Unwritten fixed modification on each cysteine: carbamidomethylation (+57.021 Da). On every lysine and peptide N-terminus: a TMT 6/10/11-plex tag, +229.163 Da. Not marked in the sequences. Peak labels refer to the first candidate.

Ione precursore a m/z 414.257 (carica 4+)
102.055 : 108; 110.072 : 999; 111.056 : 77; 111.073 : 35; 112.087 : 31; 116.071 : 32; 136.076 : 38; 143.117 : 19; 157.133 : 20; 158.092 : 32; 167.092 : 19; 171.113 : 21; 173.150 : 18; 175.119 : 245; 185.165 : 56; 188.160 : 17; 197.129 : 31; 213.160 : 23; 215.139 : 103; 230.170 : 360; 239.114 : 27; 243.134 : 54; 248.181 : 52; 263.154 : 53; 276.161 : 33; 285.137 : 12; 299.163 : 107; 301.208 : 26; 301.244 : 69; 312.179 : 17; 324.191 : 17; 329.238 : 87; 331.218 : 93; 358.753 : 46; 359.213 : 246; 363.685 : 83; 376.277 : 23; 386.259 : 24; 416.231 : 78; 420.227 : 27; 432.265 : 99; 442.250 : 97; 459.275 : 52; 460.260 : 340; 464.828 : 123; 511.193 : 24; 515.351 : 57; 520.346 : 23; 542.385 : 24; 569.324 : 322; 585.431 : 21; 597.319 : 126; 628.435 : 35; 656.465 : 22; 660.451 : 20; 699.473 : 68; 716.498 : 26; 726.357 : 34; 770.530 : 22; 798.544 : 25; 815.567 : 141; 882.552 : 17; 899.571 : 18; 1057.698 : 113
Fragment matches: y(1) +R at 175.119, y(4) +ALK at 716.498, y(4)²⁺ at 358.753, y(5) +V at 815.567, y(6)²⁺ +I at 464.828, y(7) +E at 1057.698, b(1) +E at 359.213, b(2) +T at 460.260, b(3) +H at 597.319, b(3)²⁺ at 299.163, b(4) +E at 726.357, b(4)²⁺ at 363.685, b(5)²⁺ +I at 420.227, y(1)-NH3 at 158.092, y(2)-NH3 at 515.351, y(3)-NH3 at 628.435, y(4)-NH3 at 699.473, y(5)-NH3 at 798.544, y(7)-H2O²⁺ at 520.346, b(2)-H2O at 442.250, a(1) at 331.218, a(2) at 432.265, a(3) at 569.324, internal VA-CO at 143.117, internal VA at 171.113, internal IV-CO at 185.165, internal IV at 213.160, internal EI-CO at 215.139, internal TH at 239.114, internal EI at 243.134, internal ALK at 542.385, imm(E) at 102.055, imm(H) at 110.072, imm(R-NH3) at 112.087, whole tag at 230.170, imm(H) 13C at 111.073
Peptide candidates:
* ETHEIVALKR (confidence 0.99)
Molecular formula: C68[13C]8H130N18[15N]2O20
Bond coverage: 7 of 9
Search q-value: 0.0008

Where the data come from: Sampled organism(s): Homo sapiens. Sample details: material: lysate mix of HEK293, K-562, HepG2 cells and placenta; method: kinobeads pull-down, TMT labelled. Peptides were produced with trypsin as the protease.